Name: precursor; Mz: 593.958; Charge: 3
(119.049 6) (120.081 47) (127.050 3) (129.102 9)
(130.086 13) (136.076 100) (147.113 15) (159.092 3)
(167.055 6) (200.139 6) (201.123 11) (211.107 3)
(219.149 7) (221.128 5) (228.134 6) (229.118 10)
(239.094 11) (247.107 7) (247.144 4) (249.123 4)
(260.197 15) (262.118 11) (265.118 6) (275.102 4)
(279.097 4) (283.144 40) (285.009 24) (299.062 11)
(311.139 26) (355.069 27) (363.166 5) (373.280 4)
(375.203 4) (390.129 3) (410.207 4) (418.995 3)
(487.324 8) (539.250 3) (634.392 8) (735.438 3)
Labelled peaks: imm(F) 120.081, y1-H2O 129.102, y1-NH3 130.086, imm(Y) 136.076, y1 147.113, NI-CO internal 200.139, VE-CO internal 201.123, VE-H2O internal 211.107, FV-CO internal 219.149, TF-CO internal 221.128, NI internal 228.134, VE internal 229.118, FV internal 247.144, TF internal 249.123, y2 260.197, FN internal 262.118, YD internal 279.097, a2 283.144, b2 311.139, NTF internal 363.166, y3 373.280, FNI internal 375.203, b3 410.207, y4 487.324, b4 539.250, y5 634.392, y6 735.438
Leading candidate: YFVEYDGGNTFNILK [99%]
Modifications: none
Theoretical neutral mass: 1778.8516 Da
Precursor neutral mass: 1778.852 Da

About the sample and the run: The sample was taken from Rattus norvegicus. Scent marks, urine or clitoral gland extracts diluted in 25 mM ammonium bicarbonate, in-solution trypsin digestion; nanoLC C18 (50 cm) 3-40% acetonitrile gradient, Q Exactive or Q Exactive HF, DDA top-10 HCD, label-free quantification. Experimental condition: method: nanoLC-MS/MS, data-dependent acquisition, label-free. The enzyme used for digestion was trypsin.